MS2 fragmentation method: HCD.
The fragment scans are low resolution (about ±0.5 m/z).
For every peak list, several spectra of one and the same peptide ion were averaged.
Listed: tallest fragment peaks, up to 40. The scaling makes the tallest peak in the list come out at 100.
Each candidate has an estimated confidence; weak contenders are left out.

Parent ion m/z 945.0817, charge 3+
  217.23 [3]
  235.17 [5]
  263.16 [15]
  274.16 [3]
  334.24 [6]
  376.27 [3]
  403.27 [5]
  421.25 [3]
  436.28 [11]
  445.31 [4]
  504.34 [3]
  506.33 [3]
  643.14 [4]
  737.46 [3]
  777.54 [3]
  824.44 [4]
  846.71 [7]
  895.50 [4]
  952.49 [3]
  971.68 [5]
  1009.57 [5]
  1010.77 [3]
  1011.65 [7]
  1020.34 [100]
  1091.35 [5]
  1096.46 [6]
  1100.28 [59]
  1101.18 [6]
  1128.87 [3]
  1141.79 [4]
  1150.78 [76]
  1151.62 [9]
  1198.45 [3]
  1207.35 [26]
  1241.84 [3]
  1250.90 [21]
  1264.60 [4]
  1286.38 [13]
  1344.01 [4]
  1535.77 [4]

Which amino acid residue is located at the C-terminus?
Arginine, R.

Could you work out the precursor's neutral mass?
The neutral mass is 2832.223 Da, from (m/z − 1.00728) × 3.

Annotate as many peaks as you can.
436.28 y3
737.46 y5
824.44 y6
895.50 y7
952.49 y8
1009.57 y9
1096.46 y10
1264.60 y12
1535.77 y15
846.71 y16^2
971.68 y18^2
1020.34 y19^2
1100.28 y20^2
1150.78 y21^2
1207.35 y22^2
1250.90 y23^2
1286.38 y24^2
263.16 b2
334.24 b3
421.25 b4
403.27 b4-H2O
235.17 a2
506.33 a5

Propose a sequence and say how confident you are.
FDASLTC[Carbamidomethyl]PSYRPSSPASGGASWDC[Carbamidomethyl]TR
Confidence in the match: 0.99

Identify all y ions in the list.
y3, y5, y6, y7, y8, y9, y10, y12, y15, y16, y18, y19, y20, y21, y22, y23 and y24.

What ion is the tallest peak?
You are looking at y19^2 at m/z 1020.34, which corresponds to the last 19 residues (PSYRPSSPASGGASWDCTR), charge 2+.

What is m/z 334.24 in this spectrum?
m/z 334.24 is identified as b3, representing the first 3 residues (FDA), charge 1+.

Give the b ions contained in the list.
b2, b3 and b4.